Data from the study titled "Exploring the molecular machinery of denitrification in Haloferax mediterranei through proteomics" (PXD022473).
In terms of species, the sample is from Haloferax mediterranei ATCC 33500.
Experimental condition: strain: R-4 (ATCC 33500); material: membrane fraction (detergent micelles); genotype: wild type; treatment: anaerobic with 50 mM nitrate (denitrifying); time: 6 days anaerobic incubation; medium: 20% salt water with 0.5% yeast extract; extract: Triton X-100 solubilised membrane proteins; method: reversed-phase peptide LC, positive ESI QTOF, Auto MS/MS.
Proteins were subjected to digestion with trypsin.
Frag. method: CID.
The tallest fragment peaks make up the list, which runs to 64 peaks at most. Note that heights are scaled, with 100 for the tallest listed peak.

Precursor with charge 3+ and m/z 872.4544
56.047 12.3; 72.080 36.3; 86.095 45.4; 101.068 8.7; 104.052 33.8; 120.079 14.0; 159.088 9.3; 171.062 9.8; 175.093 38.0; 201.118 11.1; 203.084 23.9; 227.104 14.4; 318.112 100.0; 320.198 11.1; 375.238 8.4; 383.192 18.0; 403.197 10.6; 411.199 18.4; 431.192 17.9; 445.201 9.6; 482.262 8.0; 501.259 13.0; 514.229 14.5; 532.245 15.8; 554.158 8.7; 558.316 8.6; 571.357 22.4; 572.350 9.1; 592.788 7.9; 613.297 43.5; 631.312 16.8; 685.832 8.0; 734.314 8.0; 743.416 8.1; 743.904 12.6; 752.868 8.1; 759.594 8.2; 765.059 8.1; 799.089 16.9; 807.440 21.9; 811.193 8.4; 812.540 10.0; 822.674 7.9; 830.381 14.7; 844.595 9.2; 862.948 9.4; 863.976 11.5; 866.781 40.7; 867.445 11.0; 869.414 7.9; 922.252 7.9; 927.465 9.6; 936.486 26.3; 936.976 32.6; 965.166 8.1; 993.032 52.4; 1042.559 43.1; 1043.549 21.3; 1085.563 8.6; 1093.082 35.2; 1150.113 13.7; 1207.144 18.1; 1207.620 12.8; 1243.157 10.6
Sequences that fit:
1) MADLTVLEEQGLC[Carbamidomethyl]DLDKLPVSIR: firm, 99%
PTMs: carbamidomethylation on C13; Molecular formula: C112H191N29O38S2; Theoretical neutral mass: 2614.3346 Da; Backbone bonds with an ion: 11 of 22; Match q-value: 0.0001; Species: Haloferax mediterranei; Precursor neutral mass: 2614.341 Da; Order not shown by the fragments: M1-A2, G11-D16, K17-L18, P19-V20, S21-R23
Peak annotations: b3 = 318.112, y17(2+) = 993.032, immonium L/I = 86.095, b6-H2O = 613.297, y18(2+) = 1042.559, p-NH3(3+) = 866.781, immonium V = 72.080, y19(2+) = 1093.082, immonium M = 104.052, y16(2+) = 936.486, b2 = 203.084, y5 = 571.357, y14(2+) = 807.440, y21(2+) = 1207.144, b4 = 431.192, b6 = 631.312, b5 = 532.245, b5-H2O = 514.229, y7 = 812.540, y16-H2O(2+) = 927.465, y15-H2O(2+) = 862.948, y3 = 375.238, y13(2+) = 743.416